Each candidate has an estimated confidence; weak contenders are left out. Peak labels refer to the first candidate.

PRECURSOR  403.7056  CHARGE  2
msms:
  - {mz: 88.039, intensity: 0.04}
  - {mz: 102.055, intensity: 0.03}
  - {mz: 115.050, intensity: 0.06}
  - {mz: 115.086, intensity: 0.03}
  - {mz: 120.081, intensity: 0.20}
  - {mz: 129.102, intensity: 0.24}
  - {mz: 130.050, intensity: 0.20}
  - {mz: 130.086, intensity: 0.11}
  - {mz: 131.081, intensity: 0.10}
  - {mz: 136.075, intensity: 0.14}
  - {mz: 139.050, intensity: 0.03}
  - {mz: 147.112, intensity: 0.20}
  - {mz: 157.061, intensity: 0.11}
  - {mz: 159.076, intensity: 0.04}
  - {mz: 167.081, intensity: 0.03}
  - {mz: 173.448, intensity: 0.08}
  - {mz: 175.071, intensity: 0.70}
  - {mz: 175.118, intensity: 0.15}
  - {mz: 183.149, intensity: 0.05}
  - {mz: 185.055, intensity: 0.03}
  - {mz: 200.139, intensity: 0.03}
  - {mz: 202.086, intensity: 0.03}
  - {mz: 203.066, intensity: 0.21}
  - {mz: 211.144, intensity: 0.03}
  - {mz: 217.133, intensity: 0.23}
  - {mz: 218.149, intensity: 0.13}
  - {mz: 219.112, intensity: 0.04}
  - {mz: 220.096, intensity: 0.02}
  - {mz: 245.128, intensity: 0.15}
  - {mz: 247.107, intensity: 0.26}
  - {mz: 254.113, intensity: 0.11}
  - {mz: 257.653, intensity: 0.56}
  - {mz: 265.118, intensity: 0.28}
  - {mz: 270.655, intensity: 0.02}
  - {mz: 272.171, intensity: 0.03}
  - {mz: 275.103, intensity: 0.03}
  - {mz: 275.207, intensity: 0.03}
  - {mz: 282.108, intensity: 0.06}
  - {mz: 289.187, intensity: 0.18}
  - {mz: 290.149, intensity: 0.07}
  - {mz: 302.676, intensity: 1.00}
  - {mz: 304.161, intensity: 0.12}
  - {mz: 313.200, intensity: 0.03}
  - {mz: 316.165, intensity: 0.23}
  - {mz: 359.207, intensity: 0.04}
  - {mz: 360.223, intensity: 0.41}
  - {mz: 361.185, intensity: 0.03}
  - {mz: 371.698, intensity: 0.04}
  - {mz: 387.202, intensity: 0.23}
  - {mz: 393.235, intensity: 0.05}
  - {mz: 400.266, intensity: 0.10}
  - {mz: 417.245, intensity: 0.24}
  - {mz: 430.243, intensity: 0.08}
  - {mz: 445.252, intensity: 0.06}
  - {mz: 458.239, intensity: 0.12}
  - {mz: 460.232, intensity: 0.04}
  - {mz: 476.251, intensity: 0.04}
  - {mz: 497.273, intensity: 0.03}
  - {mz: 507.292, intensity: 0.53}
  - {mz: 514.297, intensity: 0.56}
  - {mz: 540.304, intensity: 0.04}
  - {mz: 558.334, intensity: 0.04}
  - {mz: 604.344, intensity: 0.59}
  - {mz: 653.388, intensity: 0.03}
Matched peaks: 147.112 [y1 +K], 218.149 [y2 +A], 289.187 [y3 +A], 360.223 [y4 +A], 507.292 [y5 +F], 604.344 [y6 +P], 302.676 [y6^2], 203.066 [b2 +DS], 129.102 [y1-H2O], 130.086 [y1-NH3], 200.139 [y2-H2O], 185.055 [b2-H2O], 282.108 [b3-H2O], 88.039 [a1], 175.071 [a2], 217.133 [internal-PF-CO], 219.112 [internal-FA], 245.128 [internal-PF], 290.149 [internal-FAA], 316.165 [internal-PFA], 361.185 [internal-FAAA], 387.202 [internal-PFAA], 458.239 [internal-PFAAA], 120.081 [Imm-F]
Top candidate: DSPFAAAK (secure, 99%)
Molecular formula: C36H55N9O12
Error: -0.5 ppm
Explained intensity: 59%
Bond coverage: 6 of 7
Source protein: ABC transporter, substrate-binding protein, family 3 (CLOSTASPAR_01650, C0CXC9)
Neutral mass: 805.397 Da

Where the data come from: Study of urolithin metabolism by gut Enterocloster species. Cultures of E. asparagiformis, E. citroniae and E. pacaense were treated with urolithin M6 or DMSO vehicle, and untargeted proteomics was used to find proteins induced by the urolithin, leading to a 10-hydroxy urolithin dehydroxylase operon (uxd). Sample details: material: cell lysate; treatment: vehicle (DMSO); time: 4 h. Protease used: trypsin. Analysis was carried out on Orbitrap Fusion.